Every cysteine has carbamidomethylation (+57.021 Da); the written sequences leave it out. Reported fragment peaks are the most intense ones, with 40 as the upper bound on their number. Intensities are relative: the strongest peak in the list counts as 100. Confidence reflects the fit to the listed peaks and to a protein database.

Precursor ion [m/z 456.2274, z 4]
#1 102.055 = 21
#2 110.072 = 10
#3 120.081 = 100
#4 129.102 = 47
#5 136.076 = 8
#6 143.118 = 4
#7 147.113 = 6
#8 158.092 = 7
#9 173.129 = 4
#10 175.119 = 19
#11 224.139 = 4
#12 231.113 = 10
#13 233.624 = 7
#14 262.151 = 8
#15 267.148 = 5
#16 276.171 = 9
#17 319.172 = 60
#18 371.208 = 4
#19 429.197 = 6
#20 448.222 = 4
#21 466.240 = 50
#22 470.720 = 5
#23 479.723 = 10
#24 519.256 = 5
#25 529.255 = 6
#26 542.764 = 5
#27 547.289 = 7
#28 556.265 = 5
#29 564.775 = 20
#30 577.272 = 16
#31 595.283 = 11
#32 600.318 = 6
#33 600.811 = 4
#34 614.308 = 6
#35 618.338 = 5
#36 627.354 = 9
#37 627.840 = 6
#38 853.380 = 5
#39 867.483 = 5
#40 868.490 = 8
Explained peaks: imm. F (120.081), y3 (319.172), y4 (466.240), imm. E (102.055), b10++ (564.775), y1 (175.119), y5-H2O (577.272), y5 (595.283), imm. H (110.072), b8++ (479.723), b2 (276.171), y2 (262.151), y4++ (233.624), y1-NH3 (158.092), b7++ (429.197), b11++ (614.308), b4 (519.256), b10-NH3++ (556.265), b8-H2O++ (470.720)
Best match: FKQDSNHTIGVEFGSR, 98%
Calculated monoisotopic mass: 1820.8806 Da; Precursor error: -0.0 ppm; Matched intensity: 70%; Bonds covered: 10 of 15; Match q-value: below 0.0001; Source protein: Ras-related protein Rab-4B (Rab4b, Q91ZR1); Protein positions: 33-48; Measured neutral mass: 1820.880 Da

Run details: The material is from Mus musculus. Enzyme used for proteolysis: trypsin.